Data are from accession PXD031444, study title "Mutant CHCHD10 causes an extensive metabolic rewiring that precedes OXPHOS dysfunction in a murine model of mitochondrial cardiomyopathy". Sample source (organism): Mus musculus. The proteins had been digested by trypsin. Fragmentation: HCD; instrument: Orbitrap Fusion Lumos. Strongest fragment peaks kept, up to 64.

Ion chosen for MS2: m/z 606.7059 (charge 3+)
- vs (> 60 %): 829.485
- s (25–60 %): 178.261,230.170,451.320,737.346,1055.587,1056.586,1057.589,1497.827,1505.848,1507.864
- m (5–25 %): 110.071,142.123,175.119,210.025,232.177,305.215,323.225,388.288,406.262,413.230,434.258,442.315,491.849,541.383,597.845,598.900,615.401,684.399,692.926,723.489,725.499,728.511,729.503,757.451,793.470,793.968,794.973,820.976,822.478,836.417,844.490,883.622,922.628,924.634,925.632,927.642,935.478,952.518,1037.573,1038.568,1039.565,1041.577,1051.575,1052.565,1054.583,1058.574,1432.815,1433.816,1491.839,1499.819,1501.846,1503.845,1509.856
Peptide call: (tmtpro)-EGMDVVK(tmtpro)K(tmtpro) 99%
PTMs: a TMTpro tag on the N-terminus, a TMTpro tag on K7 and a TMTpro tag on K8; Formula: C62[13C]21H143N13[15N]6O22S; Calculated monoisotopic mass: 1817.0902 Da; Precursor error: +3.1 ppm; Cleavages seen: 6 of 7; Residues the ladder does not order: G2-M3
Peaks accounted for: 451.320 is y1; 883.622 is y2; 442.315 is y2++; 491.849 is y3++; 541.383 is y4++; 598.900 is y5++; 692.926 is y7++; 434.258 is b1; 737.346 is b4; 836.417 is b5; 935.478 is b6; 684.399 is b7++; 406.262 is a1; 305.215 is cleaved tag